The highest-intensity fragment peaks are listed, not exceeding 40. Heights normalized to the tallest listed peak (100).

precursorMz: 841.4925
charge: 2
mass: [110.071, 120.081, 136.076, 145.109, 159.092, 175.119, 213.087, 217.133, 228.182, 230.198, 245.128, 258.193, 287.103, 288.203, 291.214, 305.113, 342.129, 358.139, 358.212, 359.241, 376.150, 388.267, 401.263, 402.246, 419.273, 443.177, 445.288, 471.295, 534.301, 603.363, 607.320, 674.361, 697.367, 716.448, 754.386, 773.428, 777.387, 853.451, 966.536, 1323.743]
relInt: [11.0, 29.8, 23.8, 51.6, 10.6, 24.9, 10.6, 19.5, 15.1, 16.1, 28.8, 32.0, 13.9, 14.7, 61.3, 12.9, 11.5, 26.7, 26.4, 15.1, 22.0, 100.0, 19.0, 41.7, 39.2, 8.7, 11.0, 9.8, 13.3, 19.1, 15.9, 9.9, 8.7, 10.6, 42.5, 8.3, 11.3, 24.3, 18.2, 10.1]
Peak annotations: 291.214 y1; 419.273 y2; 534.301 y3; 697.367 y4; 754.386 y5; 853.451 y6; 966.536 y7; 1323.743 y10; 258.193 b1; 359.241 b2; 603.363 b4; 716.448 b5; 401.263 y2-18; 402.246 y2-17; 230.198 a1; 217.133 int. PF-28; 245.128 int. PF; 358.212 int. PFI; 471.295 int. PFIL; 120.081 imm F; 136.076 imm Y; 145.109 cleaved tag
What it could be:
#1 [+144.1021]-LTPFILVGYDQK[+144.1021] (prob. 0.99)
Modifications: an iTRAQ 4-plex tag on the N-terminus and an iTRAQ 4-plex tag on K12
Molecular formula: C75[13C]6H128N16[15N]2O20
Calculated monoisotopic mass: 1680.9694 Da
Mass error: +0.6 ppm
Explained intensity: 62%
Bonds covered: 10 of 11
Measured neutral mass: 1680.970 Da

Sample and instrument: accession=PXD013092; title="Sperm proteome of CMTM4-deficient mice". Derived from Mus musculus. The proteins underwent trypsin digestion. Spectra from Q Exactive.